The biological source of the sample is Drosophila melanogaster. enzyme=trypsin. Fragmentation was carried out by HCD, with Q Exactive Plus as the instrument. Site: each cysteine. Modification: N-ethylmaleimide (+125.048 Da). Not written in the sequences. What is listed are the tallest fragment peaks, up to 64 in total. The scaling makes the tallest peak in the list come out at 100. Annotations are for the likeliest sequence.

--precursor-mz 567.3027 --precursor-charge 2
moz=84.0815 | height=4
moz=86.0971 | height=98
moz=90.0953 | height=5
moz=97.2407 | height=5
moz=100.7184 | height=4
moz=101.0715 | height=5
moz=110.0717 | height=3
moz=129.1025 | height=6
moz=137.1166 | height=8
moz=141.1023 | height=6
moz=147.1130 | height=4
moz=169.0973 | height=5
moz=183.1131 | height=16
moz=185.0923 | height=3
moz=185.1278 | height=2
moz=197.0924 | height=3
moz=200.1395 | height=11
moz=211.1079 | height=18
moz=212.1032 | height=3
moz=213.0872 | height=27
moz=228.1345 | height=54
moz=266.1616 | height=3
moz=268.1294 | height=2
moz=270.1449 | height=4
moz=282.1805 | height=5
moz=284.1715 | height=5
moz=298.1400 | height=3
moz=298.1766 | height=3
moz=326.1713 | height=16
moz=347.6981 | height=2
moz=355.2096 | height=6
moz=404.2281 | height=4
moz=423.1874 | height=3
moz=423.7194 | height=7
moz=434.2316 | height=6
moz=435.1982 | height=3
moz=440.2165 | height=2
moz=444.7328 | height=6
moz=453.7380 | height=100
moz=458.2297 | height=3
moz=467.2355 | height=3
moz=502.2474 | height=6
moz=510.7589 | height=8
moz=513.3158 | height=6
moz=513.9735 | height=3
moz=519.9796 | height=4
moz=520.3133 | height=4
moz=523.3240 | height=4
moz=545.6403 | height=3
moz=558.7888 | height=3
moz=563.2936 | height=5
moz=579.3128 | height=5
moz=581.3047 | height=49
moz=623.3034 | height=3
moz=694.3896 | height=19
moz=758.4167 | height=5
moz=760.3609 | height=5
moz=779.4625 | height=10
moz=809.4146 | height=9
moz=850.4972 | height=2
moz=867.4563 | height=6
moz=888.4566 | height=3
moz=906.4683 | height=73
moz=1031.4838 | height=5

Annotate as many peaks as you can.
147.1130: y1 +K; 284.1715: y2 +H; 355.2096: y3 +A; 581.3047: y5 +PE; 694.3896: y6 +I; 347.6981: y6++; 809.4146: y7 +D; 906.4683: y8 +P; 453.7380: y8++; 510.7589: y9++ +N; 228.1345: b2 +IN; 440.2165: b4 +PD; 129.1025: y1-H2O; 266.1616: y2-H2O; 563.2936: y5-H2O; 888.4566: y8-H2O; 444.7328: y8-H2O++; 502.2474: y9-NH3++; 211.1079: b2-NH3; 423.1874: b4-NH3; 200.1395: a2; 558.7888: precursor-NH3++; 185.0923: int PD-CO; 212.1032: int NP; 213.0872: int PD; 298.1400: int PEA; 326.1713: int PDI; 435.1982: int PEAH; 623.3034: int PDIPEA; 84.0815: K-NH3 immonium; 86.0971: L/I immonium; 110.0717: H immonium

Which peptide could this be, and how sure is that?
INPDIPEAHK [99%]

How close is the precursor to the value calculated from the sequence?
Calculated m/z: 567.3011; error: +2.8 ppm.

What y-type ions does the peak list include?
y1, y2, y3, y5, y6, y7, y8 and y9.

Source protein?
Replication protein A 70 kDa DNA-binding subunit (RPA1, Q24492), residues 386 to 395.